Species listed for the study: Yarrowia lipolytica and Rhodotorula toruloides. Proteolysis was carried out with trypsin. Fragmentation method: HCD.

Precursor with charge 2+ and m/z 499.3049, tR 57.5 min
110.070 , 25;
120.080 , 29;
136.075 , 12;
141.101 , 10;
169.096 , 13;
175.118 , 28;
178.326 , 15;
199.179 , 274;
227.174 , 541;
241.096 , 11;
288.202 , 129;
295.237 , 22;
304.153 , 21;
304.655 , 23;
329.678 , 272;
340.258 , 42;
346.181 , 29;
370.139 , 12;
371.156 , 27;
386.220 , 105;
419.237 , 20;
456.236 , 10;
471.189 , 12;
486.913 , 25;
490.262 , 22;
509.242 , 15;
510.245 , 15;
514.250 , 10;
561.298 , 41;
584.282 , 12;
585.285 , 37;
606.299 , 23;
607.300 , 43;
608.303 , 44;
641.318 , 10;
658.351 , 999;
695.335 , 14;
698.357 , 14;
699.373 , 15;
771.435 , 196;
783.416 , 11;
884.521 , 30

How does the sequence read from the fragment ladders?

The precursor has m/z 499.3049 and charge 2+, which gives a neutral mass of 996.595 Da.

y ions: C-terminus first, starting mass water plus a proton (19.018):
y1 175.118: +156.100 = R
y2 288.202: +113.084 = L/I
y4 490.262: +202.060 = a gap that fits A + M, or D + S (order open)
y5 561.298: +71.036 = A
y6 658.351: +97.053 = P
y7 771.435: +113.084 = L/I
y8 884.521: +113.086 = L/I
Last y ion to MH+: 113.08 = L/I

With a proton (1.007) as the starting point, the b ladder from the N-terminus reads:
b2 227.174: +226.167 = perhaps L/I + L/I
b3 340.258: +113.084 = L/I

Result: LLLPA[202.060 Da]LR, incomplete where a mass is shown. L = Leu or Ile.

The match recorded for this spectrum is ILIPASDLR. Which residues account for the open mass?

Gap 202.060 -> SD (202.059)
The whole peptide comes to 996.597 Da, against 996.595 measured.

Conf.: 99%
Assignments: y6 = 658.351; b2 = 227.174; a2 = 199.179; y6++ = 329.678; y7 = 771.435; y2 = 288.202; y7++ = 386.220; b3 = 340.258; y5 = 561.298; y8 = 884.521; y1 = 175.118; internal PASD = 371.156; y4 = 490.262; internal PA = 169.096; internal PA-CO = 141.101; y6-NH3 = 641.318